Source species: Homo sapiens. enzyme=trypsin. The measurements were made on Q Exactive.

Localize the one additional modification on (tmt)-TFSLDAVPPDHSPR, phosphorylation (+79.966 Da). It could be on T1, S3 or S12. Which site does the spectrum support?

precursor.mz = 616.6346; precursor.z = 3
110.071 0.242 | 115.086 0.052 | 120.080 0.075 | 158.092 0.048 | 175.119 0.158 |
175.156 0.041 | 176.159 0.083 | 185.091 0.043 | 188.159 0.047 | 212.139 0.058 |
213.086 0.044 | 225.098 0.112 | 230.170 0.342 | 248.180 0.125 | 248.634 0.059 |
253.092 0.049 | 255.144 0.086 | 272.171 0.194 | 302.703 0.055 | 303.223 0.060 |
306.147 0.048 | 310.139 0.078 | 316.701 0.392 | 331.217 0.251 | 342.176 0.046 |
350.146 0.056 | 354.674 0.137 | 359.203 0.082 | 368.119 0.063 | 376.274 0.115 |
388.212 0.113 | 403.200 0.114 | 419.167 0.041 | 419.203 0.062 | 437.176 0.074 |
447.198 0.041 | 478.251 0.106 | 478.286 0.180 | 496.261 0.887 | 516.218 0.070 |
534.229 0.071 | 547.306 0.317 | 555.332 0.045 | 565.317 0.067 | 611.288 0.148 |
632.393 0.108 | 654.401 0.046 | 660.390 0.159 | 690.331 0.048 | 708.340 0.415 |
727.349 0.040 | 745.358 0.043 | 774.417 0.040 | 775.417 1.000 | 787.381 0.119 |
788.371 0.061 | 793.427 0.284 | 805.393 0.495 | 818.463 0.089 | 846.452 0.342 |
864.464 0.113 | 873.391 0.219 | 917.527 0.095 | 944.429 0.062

Localized to S3: (tmt)-TFS(ph)LDAVPPDHSPR. Looking at b1 at 331.217 and b2 at 478.286, the match is with S3, not with T1. Checked against y4 at 496.261, y6 at 708.340 and y7 at 805.393: S3 fits, no fit for S12.

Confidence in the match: firm
What each peak is:
mz,ion
110.071,immonium H
120.080,immonium F
158.092,y1-NH3
175.119,y1
185.091,internal SP
213.086,internal PD
225.098,internal HS
230.170,tag ion
248.634,y4++
253.092,internal DH
255.144,y2-NH3
272.171,y2
303.223,a1
306.147,y5++
310.139,internal PPD
331.217,b1
342.176,y3-NH3
350.146,internal PDH
354.674,y6++
359.203,y3
403.200,y7++
437.176,internal PDHS
447.198,internal PPDH
478.251,y4-H2O
478.286,b2
496.261,y4
534.229,internal PPDHS
547.306,b3-H3PO4
611.288,y5
660.390,b4-H3PO4
690.331,y6-H2O
708.340,y6
775.417,b5-H3PO4
787.381,y7-H2O
788.371,y7-NH3
805.393,y7
846.452,b6-H3PO4
873.391,b5
944.429,b6